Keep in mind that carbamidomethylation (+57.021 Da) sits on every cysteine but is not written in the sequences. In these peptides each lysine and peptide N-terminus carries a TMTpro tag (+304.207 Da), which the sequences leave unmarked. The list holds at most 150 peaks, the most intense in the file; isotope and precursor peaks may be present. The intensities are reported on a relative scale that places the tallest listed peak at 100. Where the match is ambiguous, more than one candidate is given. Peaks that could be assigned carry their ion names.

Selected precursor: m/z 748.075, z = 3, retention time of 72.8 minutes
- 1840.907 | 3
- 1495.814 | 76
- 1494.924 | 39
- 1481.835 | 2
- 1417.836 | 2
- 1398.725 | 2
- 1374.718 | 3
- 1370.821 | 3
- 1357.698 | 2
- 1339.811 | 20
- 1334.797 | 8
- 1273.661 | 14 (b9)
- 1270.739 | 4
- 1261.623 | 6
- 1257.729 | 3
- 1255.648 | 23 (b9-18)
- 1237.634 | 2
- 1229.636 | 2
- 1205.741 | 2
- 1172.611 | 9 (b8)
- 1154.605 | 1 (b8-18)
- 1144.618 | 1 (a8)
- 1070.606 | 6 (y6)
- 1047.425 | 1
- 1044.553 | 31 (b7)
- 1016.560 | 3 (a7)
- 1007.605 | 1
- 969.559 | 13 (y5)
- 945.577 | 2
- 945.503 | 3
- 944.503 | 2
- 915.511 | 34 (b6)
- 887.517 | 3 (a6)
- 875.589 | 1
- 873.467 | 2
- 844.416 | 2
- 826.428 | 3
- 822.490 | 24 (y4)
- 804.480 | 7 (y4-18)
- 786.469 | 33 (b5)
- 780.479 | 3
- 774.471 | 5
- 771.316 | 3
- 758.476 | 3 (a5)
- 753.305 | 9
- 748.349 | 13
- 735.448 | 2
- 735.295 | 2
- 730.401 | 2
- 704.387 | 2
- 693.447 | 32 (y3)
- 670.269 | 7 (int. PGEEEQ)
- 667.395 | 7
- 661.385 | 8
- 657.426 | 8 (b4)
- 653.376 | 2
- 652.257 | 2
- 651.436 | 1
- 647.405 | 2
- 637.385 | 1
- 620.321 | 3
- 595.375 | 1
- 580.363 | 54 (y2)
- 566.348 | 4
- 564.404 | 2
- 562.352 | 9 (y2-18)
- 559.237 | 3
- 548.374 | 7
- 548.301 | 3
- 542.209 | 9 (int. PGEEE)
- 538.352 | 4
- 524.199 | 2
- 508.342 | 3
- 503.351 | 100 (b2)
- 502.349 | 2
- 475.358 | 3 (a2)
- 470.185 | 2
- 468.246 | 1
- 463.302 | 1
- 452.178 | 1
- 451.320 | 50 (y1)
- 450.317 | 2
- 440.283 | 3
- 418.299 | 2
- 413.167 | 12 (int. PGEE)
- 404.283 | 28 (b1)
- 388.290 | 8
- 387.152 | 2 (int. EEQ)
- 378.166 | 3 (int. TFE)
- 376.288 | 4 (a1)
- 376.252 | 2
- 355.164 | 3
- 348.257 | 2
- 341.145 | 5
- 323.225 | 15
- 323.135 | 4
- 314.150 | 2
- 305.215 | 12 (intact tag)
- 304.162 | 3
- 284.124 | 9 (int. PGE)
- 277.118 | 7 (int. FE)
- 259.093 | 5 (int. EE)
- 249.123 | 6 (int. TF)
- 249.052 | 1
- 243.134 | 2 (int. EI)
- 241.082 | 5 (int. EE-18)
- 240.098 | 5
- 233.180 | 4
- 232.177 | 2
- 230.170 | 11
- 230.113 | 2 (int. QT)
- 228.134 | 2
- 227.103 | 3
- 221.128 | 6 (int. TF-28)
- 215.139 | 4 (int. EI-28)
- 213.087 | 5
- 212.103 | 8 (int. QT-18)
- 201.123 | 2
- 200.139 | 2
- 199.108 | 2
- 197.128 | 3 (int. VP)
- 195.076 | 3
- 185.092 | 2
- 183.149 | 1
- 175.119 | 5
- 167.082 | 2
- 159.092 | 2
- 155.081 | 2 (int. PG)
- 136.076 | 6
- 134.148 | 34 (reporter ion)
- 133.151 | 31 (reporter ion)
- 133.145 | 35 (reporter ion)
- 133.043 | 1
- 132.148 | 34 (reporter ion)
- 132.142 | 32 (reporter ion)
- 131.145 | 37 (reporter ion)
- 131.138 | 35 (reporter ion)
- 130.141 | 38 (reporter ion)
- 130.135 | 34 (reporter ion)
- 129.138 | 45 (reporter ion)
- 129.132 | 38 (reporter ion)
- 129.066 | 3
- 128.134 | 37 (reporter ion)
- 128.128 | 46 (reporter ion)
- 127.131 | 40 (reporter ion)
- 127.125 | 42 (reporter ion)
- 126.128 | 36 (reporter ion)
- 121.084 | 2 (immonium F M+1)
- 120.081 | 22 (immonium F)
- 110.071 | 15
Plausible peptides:
* VVPGEEEQTFEIEK (firm)
Chemical formula: C88[13C]14H162N18[15N]4O33
Monoisotopic mass: 2241.2026 Da
Share of listed intensity explained: 74%
Bond coverage: 12 of 13
From protein: Tissue-type plasminogen activator (Plat, P19637)
Protein's organism: Rattus norvegicus
Stretches of unproven order: P3-G4

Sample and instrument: The specimen is from Rattus norvegicus. Enzyme used for proteolysis: trypsin. Acquisition was done on Q Exactive HF.